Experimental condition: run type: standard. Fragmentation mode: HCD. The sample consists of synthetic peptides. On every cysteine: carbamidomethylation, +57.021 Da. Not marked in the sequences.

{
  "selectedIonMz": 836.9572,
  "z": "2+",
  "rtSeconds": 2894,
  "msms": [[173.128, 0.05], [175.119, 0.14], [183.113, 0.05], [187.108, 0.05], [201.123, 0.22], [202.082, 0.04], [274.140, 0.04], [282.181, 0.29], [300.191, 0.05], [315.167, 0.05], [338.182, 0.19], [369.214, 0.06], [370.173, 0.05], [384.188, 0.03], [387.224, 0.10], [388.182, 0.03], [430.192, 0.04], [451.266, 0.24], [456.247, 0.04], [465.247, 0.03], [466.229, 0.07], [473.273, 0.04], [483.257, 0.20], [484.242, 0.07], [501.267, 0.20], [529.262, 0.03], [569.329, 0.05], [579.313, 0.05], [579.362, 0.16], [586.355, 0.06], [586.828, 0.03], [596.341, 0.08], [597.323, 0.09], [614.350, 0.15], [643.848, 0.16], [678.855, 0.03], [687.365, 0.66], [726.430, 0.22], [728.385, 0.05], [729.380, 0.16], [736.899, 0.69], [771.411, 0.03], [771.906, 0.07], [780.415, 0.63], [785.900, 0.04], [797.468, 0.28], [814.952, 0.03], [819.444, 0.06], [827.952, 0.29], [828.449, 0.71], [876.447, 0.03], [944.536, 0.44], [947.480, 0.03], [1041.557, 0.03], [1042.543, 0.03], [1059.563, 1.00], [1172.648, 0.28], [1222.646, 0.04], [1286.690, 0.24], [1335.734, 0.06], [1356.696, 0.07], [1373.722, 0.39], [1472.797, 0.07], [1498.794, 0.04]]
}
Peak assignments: 175.119 = y1 +R; 338.182 = y2 +Y; 451.266 = y3 +L; 579.362 = y4 +K; 726.430 = y5 +F; 797.468 = y6 +A; 944.536 = y7 +F; 1059.563 = y8 +D; 1172.648 = y9 +I; 586.828 = y9++; 1286.690 = y10 +N; 643.848 = y10++; 1373.722 = y11 +S; 687.365 = y11++; 1472.797 = y12 +V; 736.899 = y12++; 780.415 = y13++ +S; 201.123 = b2 +IS; 300.191 = b3 +V; 387.224 = b4 +S; 501.267 = b5 +N; 614.350 = b6 +I; 729.380 = b7 +D; 876.447 = b8 +F; 947.480 = b9 +A; 1222.646 = b11 +FK; 1335.734 = b12 +L; 1498.794 = b13 +Y; 1041.557 = y8-H2O; 1042.543 = y8-NH3; 1356.696 = y11-NH3; 678.855 = y11-NH3++; 728.385 = y12-NH3++; 771.411 = y13-H2O++; 771.906 = y13-NH3++; 183.113 = b2-H2O; 282.181 = b3-H2O; 369.214 = b4-H2O; 483.257 = b5-H2O; 484.242 = b5-NH3; 596.341 = b6-H2O; 597.323 = b6-NH3; 173.128 = a2; 473.273 = a5; 586.355 = a6; 827.952 = precursor-H2O++; 828.449 = precursor-NH3++; 187.108 = int SV; 202.082 = int SN; 274.140 = int SVS; 315.167 = int SNI; 388.182 = int SVSN; 430.192 = int SNID
First choice: ISVSNIDFAFKLYR 0.99
Modified residues: none
Intensity explained: 95%
Bonds covered: 13 of 13
Observed mass: 1671.900 Da